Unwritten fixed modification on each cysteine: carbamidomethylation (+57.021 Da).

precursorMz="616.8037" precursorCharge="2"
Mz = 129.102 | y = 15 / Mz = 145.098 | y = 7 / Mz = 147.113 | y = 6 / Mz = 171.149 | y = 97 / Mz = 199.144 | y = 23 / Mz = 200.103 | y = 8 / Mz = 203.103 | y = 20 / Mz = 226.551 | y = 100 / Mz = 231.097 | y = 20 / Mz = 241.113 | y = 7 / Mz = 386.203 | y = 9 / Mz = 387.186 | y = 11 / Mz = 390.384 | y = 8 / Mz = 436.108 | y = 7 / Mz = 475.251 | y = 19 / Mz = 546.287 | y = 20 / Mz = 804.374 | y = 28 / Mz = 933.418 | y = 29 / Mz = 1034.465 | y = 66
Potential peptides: {"VVTEEEAAQEK": "firm"}
Modifications: none; Precursor mass error: -0.3 ppm; Matched intensity: 74%; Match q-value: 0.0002; From protein: MoaB/Mog domain-containing protein (FOMPIDRAFT_1025409, S8FD29); Location: 299-309; Residues whose order the peaks leave open: A8-E10
Identified fragments:
147.113  y1
475.251  y4
546.287  y5
804.374  y7
933.418  y8
1034.465  y9
199.144  b2
129.102  y1-H2O
386.203  y3-H2O
387.186  y3-NH3
171.149  a2
200.103  int AQ
203.103  int TE-CO
231.097  int TE

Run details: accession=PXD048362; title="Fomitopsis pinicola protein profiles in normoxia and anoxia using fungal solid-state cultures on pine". The specimen is from Fomitopsis pinicola. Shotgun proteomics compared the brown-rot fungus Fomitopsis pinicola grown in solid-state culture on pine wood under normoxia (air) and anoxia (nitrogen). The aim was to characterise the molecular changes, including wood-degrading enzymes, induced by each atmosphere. The proteins had been digested by trypsin. For these measurements the instrument was Orbitrap Exploris 480.